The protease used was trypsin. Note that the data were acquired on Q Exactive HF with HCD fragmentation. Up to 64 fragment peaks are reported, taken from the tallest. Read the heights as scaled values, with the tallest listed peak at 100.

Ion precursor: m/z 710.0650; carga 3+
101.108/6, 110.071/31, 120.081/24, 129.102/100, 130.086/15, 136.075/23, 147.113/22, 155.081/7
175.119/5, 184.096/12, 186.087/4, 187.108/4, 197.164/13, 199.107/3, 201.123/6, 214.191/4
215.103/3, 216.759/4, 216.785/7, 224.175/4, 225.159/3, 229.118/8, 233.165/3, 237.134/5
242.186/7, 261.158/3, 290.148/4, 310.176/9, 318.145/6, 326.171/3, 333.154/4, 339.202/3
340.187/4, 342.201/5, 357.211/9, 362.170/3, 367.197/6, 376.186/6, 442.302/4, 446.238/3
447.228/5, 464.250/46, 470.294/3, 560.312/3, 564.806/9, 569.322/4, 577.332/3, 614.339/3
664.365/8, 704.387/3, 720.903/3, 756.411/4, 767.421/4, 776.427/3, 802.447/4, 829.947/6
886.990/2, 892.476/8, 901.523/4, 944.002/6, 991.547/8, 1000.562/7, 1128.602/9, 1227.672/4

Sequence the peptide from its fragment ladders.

The neutral mass is 2127.173 Da for the 3+ precursor at m/z 710.0650.

Series: y; read from: C-terminus; start: water plus a proton (19.018):
y1 147.113: +128.095 = K
y2 310.176: +163.063 = Y
y3 367.197: +57.021 = G
y4 464.250: +97.053 = P
y5 577.332: +113.082 = L/I
y6 664.365: +87.033 = S
y(n) 892.476: +228.111 = a gap that could be D + L/I, or E + V, or M + P
y(n) 991.547: +99.071 = V
y(n) 1128.602: +137.055 = H
y(n) 1227.672: +99.070 = V
From the final y ion to the full peptide (MH+): 900.51 = a stretch of undetermined residues

b ladder, read from the N-terminal end, beginning with a proton (1.007):
b2 242.186: +241.179 = a gap that could be K + L/I
b3 357.211: +115.025 = D
b4 470.294: +113.083 = L/I
b(n) 802.447: +332.153 = a stretch of undetermined residues

The complement of y 1227.672 lies 99.07 from b 802.447: V

Reading, N- to C-terminus: [gap 241.179]DL[gap 332.153]VVHV[gap 228.111]SLPGYK (unresolved stretches are given as masses). L = Leu or Ile.

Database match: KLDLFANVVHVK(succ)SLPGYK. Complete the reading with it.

241.179 = KL (calculated 241.179)
332.153 = FAN (calculated 332.148)
228.111 = K(succ) (calculated 228.111)
Peptide mass: 2127.173 Da (calculated).

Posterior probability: 99%
Matched peaks: 147.113 [y(1)]; 310.176 [y(2)]; 367.197 [y(3)]; 464.250 [y(4)]; 577.332 [y(5)]; 664.365 [y(6)]; 892.476 [y(7)]; 991.547 [y(8)]; 1128.602 [y(9)]; 564.806 [y(9)++]; 1227.672 [y(10)]; 614.339 [y(10)++]; 720.903 [y(12)++]; 756.411 [y(13)++]; 829.947 [y(14)++]; 944.002 [y(16)++]; 242.186 [b(2)]; 357.211 [b(3)]; 470.294 [b(4)]; 802.447 [b(7)]; 569.322 [b(10)++]; 776.427 [b(13)++]; 129.102 [y(1)-H2O]; 130.086 [y(1)-NH3]; 446.238 [y(4)-H2O]; 447.228 [y(4)-NH3]; 560.312 [y(5)-NH3]; 224.175 [b(2)-H2O]; 225.159 [b(2)-NH3]; 339.202 [b(3)-H2O]; 340.187 [b(3)-NH3]; 767.421 [b(13)-H2O++]; 101.108 [a(1)]; 214.191 [a(2)]; 442.302 [a(4)]; 704.387 [prec-NH3+++]; 155.081 [int(PG)]; 186.087 [int(AN)]; 201.123 [int(SL)]; 229.118 [int(LD)]; 233.165 [int(LF-CO)]; 237.134 [int(VH)]; 261.158 [int(LF)]; 318.145 [int(PGY)]; 333.154 [int(FAN)]; 342.201 [int(LDL)]; 376.186 [int(DLF)]; 110.071 [imm(H)]; 120.081 [imm(F)]; 136.075 [imm(Y)]